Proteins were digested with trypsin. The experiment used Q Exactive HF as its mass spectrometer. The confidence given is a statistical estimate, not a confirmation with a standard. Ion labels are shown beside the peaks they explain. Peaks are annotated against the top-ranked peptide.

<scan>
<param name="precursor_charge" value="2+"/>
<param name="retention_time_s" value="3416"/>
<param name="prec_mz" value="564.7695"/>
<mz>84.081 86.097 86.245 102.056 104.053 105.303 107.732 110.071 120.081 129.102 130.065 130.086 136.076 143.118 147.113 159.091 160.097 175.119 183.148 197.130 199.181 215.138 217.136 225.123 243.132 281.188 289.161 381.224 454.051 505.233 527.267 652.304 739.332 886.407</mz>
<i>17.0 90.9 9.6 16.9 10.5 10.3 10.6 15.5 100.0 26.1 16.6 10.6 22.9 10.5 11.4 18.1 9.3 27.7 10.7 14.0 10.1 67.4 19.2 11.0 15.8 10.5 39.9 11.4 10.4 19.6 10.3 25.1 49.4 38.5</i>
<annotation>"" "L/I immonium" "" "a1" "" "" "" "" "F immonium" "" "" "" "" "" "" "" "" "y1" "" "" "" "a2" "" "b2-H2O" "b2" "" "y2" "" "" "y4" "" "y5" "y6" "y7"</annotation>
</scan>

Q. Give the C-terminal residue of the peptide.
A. Arginine, i.e. R.

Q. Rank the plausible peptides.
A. ELFSFTDNR
Chance of being right: 99%

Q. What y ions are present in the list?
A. y1, y2, y4, y5, y6 and y7.